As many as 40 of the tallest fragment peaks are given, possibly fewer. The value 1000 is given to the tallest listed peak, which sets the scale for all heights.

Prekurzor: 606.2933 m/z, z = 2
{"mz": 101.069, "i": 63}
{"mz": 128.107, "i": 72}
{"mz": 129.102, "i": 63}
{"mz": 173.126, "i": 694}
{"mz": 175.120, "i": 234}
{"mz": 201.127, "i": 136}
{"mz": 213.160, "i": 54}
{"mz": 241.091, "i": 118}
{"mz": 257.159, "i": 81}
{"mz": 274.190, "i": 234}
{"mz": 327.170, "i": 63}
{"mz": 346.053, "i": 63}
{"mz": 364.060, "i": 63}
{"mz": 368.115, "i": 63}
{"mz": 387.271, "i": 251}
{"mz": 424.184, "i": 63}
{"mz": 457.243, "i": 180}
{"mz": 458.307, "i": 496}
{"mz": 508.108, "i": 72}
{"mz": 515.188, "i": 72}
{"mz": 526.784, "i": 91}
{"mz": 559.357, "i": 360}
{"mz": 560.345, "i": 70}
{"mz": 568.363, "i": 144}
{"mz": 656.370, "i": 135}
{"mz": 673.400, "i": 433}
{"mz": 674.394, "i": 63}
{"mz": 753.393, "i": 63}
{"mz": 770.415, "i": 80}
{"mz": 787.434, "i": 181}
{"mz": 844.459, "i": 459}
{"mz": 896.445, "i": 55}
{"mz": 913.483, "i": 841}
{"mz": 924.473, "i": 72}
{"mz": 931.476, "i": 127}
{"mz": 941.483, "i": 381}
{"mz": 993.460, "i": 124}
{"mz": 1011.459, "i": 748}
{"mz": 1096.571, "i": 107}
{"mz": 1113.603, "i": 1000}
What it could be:
* TVS(+79.97)GNNTAIVR (confident, 99%)
Modifications: phosphorylation on S3
Chemical formula: C46H83N16O20P
Theoretical neutral mass: 1210.5707 Da
Error: +1.1 ppm
Bonds covered: 9 of 10
Neutral mass: 1210.572 Da
Order not fixed by the main ion series: T1-V2
Fragment assignments: 173.126: a2 | 175.120: y1 | 201.127: b2 | 213.160: internal IV | 257.159: y2-NH3 | 274.190: y2 | 327.170: b4-H3PO4 | 368.115: b3 | 387.271: y3 | 457.243: y9-H3PO4++ | 458.307: y4 | 559.357: y5 | 656.370: y6-NH3 | 673.400: y6 | 770.415: y7-NH3 | 787.434: y7 | 844.459: y8 | 913.483: y9-H3PO4 | 993.460: y9-H2O | 1011.459: y9

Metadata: Recorded for this sample: organism: Physcomitrella patens. The digest was prepared with trypsin. Tandem mass spectra were obtained on TripleTOF 5600.